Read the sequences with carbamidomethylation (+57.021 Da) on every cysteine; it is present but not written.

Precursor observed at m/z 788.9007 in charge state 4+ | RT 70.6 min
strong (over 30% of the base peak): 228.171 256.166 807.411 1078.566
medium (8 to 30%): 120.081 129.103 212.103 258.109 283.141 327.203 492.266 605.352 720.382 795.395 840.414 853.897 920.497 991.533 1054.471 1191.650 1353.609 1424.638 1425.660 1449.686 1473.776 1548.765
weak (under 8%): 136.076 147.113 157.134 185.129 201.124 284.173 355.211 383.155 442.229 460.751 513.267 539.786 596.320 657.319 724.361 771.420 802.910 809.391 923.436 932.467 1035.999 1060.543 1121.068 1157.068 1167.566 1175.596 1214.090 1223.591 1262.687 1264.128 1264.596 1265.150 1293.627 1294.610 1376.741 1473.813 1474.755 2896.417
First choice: K[Formyl]VADALTNAVAHVDDMPNALSALSDLHAHK (0.90)
Mods: formylation on K1; Elemental formula: C135H218N40O45S; Theoretical neutral mass: 3151.5720 Da; Precursor mass error: +0.5 ppm; Intensity explained: 76%; Protein's organism: Homo sapiens; Precursor neutral mass: 3151.574 Da; Residues whose order the peaks leave open: K1-V2, T7-A9, V10-A11, H12-D15
Fragment matches: {"a1+": 129.103, "y1+": 147.113, "int AL-CO": 157.134, "int AL": 185.129, "int LS": 201.124, "int PN": 212.103, "a2+": 228.171, "b2+": 256.166, "int ADA": 258.109, "int PNA": 283.141, "y2+": 284.173, "b3+": 327.203, "y3+": 355.211, "b4+": 442.229, "y8++": 460.751, "y4+": 492.266, "b5+": 513.267, "y10++": 539.786, "y5+": 605.352, "y6+": 720.382, "y15++": 802.910, "y7+": 807.411, "b16++": 840.414, "y8+": 920.497, "y9+": 991.533, "y19++": 1035.999, "y10-H2O+": 1060.543, "y10+": 1078.566, "y21++": 1121.068, "y11+": 1191.650, "y12+": 1262.687, "y24++": 1264.128, "y13+": 1376.741, "y14+": 1473.776, "b15+": 1548.765}

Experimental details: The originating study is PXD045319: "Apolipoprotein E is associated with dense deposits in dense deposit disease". In terms of species, the sample is from Homo sapiens. Experimental condition: material: laser-microdissected glomeruli (FFPE kidney biopsy). Peptides were produced with trypsin as the protease.